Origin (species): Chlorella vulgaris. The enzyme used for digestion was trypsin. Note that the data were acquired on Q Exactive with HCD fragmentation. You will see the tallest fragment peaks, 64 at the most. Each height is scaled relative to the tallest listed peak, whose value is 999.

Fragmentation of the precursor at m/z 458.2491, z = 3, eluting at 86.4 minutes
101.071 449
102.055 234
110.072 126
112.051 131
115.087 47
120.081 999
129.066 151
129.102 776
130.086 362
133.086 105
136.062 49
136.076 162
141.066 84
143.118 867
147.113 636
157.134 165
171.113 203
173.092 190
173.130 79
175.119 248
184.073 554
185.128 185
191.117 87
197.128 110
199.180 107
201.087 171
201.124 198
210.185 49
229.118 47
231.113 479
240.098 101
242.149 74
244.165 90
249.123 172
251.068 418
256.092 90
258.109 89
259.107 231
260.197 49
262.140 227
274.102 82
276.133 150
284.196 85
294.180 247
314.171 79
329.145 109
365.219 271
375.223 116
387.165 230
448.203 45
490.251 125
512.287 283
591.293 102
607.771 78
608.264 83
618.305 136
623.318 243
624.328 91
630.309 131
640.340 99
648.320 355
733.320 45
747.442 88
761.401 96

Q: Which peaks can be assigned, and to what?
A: 147.113 [y1 +K] | 262.140 [y2 +D] | 375.223 [y3 +L] | 490.251 [y4 +D] | 591.293 [y5 +T] | 648.320 [y6 +G] | 761.401 [y7 +L] | 171.113 [b2 +GI] | 284.196 [b3 +I] | 129.102 [y1-H2O] | 130.086 [y1-NH3] | 630.309 [y6-H2O] | 143.118 [a2] | 256.092 [int GTD-H2O] | 274.102 [int GTD] | 314.171 [int IAE] | 329.145 [int AEQ] | 101.071 [immonium Q] | 102.055 [immonium E]

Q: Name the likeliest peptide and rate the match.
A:
1. GIIAEQLGTDLDK, 99%

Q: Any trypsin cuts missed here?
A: The peptide contains none.

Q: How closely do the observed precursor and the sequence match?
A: Error in ppm: +0.7 (calculated m/z 458.2488).